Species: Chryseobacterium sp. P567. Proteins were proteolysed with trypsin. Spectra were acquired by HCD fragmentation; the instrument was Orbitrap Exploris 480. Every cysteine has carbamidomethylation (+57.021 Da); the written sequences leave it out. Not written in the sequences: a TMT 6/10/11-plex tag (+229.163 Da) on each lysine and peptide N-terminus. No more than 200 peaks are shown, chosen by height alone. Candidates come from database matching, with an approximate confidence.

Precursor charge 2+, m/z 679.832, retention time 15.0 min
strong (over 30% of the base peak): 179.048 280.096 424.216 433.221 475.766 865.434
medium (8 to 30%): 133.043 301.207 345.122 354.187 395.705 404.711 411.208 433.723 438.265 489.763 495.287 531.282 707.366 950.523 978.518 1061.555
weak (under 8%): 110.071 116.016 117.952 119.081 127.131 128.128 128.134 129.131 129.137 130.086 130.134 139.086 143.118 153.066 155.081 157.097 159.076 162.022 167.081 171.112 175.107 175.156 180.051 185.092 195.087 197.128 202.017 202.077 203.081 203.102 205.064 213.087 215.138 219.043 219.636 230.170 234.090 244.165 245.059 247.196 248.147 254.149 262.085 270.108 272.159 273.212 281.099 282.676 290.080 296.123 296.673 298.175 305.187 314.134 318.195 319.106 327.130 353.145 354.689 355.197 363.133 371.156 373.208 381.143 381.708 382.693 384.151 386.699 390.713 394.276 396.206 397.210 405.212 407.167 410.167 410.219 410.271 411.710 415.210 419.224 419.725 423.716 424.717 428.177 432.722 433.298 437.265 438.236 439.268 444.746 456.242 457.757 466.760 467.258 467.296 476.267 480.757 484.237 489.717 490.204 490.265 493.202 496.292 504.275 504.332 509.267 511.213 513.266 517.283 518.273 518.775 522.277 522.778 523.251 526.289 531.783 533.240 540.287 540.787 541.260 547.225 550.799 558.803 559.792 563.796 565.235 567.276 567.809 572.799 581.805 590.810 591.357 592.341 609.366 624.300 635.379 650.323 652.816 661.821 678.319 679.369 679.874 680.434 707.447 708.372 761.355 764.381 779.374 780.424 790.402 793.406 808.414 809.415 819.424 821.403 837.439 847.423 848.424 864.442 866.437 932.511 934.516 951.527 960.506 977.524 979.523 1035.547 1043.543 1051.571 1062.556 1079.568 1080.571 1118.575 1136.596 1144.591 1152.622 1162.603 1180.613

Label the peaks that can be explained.
110.07,immonium H
127.13,tag reporter
128.13,tag reporter
128.13,tag reporter
129.13,tag reporter
129.14,tag reporter
130.13,tag reporter
133.04,immonium C(cam)
143.12,int. GI-CO
155.08,int. GP
159.08,int. TG
171.11,int. GI
175.11,int. TT-CO
179.05,y1
180.05,y1 13C
185.09,int. PD-CO
195.09,int. HG
197.13,int. IT-H2O
203.10,int. TT
213.09,int. PD
215.14,int. IT
230.17,cleaved tag
254.15,int. TGI-H2O
262.09,y2-H2O
270.11,int. GPD
272.16,int. TGI
273.21,a1
280.10,y2
281.10,y2 13C
296.12,int. PDT-H2O
301.21,b1
314.13,int. PDT
354.19,b5++
354.69,b5++ 13C
363.13,y3-H2O
371.16,int. GPDT
373.21,int. TGIT
381.14,y3
395.71,b6-H2O++
396.21,b6-H2O++ 13C
404.71,b6++
405.21,b6++ 13C
407.17,int. HGPD
410.27,a2
424.22,b7-H2O++
424.72,b7-H2O++ 13C
433.22,b7++
433.72,b7++ 13C
438.27,b2
439.27,b2 13C
467.30,a3
480.76,b8-H2O++
484.24,int. PDTGI
489.76,b8++
490.27,b8++ 13C
495.29,b3
496.29,b3 13C
531.28,b9-H2O++
531.78,b9-H2O++ 13C
533.24,y5-H2O
540.29,b9++
540.79,b9++ 13C
581.81,b10-H2O++
590.81,b10++
592.34,b4
679.37,a5
707.37,b5
708.37,b5 13C
780.42,a6
790.40,b6-H2O
808.41,b6
809.42,b6 13C
837.44,a7
847.42,b7-H2O
848.42,b7-H2O 13C
865.43,b7
866.44,b7 13C
950.52,a8
951.53,a8 13C
960.51,b8-H2O
978.52,b8
979.52,b8 13C
1051.57,a9
1061.56,b9-H2O
1062.56,b9-H2O 13C
1079.57,b9
1080.57,b9 13C
1152.62,a10
1162.60,b10-H2O
1180.61,b10

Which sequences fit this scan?
  AHGPDTGITTC | firm, 99%

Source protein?
Succinate dehydrogenase/fumarate reductase iron-sulfur subunit (EG352_12540, A0A2P1DW22, Chryseobacterium indologenes), residues 80 to 90; number of other genes with the same peptide: 4.

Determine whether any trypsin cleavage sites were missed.
No site was missed.

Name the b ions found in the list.
b1, b2, b3, b4, b5, b6, b7, b8, b9 and b10.